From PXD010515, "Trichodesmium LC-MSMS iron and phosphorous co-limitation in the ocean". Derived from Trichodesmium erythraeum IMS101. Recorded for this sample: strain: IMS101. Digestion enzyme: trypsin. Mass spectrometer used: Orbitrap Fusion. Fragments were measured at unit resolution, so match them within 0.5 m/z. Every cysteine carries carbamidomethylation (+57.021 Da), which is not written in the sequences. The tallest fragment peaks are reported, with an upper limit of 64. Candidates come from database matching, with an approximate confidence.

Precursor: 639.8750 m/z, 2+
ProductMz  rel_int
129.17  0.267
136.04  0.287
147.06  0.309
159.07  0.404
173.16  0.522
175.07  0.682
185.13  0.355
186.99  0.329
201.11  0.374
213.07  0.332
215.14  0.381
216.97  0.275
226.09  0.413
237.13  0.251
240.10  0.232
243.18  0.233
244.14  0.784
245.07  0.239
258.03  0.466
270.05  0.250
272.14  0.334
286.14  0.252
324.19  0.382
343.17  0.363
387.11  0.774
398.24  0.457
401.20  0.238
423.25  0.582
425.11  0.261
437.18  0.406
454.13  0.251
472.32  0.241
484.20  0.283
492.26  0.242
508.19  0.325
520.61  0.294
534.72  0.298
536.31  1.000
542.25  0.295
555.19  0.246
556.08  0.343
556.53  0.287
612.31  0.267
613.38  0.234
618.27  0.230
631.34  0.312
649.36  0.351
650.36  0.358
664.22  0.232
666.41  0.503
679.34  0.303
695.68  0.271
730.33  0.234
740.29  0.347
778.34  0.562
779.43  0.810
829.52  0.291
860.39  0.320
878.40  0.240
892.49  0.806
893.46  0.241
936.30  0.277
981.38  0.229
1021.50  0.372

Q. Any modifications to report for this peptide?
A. No, none.

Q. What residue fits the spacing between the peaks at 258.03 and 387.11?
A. The step is 129.08; glutamate (E) has residue mass 129.04 and matches it.

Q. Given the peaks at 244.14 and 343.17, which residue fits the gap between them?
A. That is a gap of 99.03, so it matches valine (V) (residue mass 99.07).

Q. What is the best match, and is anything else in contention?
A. TGVEIISVHVPK 99%

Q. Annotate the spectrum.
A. {"147.06": "y1", "159.07": "b2", "226.09": "y2-H2O", "240.10": "b3-H2O", "244.14": "y2", "258.03": "b3", "343.17": "y3", "387.11": "b4", "472.32": "a5", "666.41": "y6", "779.43": "y7", "892.49": "y8", "893.46": "y8 isotope", "1021.50": "y9"}

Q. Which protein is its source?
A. Sulfotransferase (Tery_1486, Q115Q0), residues 15 to 26.

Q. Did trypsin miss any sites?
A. Count: 0.